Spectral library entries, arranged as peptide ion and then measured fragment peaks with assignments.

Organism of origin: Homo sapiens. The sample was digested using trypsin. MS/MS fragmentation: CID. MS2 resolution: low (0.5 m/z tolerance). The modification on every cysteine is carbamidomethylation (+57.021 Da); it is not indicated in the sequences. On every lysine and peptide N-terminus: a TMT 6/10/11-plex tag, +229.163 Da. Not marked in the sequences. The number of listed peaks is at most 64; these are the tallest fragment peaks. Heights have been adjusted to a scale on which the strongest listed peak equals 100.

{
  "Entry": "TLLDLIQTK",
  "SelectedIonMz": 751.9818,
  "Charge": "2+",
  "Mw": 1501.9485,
  "mzs": [230.12,331.36,376.24,444.28,477.29,501.01,523.30,524.22,557.26,558.29,564.38,587.28,588.29,605.31,606.30,653.02,654.48,672.31,673.36,675.11,686.93,714.95,718.36,719.52,721.75,725.10,725.83,729.87,730.71,732.27,733.93,735.62,736.33,737.24,738.56,739.60,740.57,743.14,785.43,786.42,831.54,832.87,846.37,865.36,866.10,866.79,898.77,915.50,930.69,940.36,946.59,947.69,1026.65,1027.61,1039.72,1059.86,1127.69,1172.86,1273.96,1344.86,1345.91,1346.90,1347.88,1348.85],
  "intensities": [10,14,20,22,23,6,10,5,22,8,10,6,10,36,11,5,5,100,25,5,6,5,30,10,5,6,6,16,22,6,11,6,8,7,10,10,6,55,29,9,81,19,7,6,16,7,43,6,5,6,33,9,19,5,6,24,6,16,10,6,24,21,15,7],
  "label": ["","b1","y1","b2","y2","","","","b3","b3 M+1","","","y3-17","y3","y3 M+1","","b4-18","b4","b4 M+1","","","","y4","y4 M+1","","","","","","","","","","","","","","precursor-18(2+)","b5","b5 M+1","y5","","","","","","b6","","","","y6","y6 M+1","b7","b7 M+1","","y7","b8","y8","","","","","",""]
}
Certainty: very high, 99%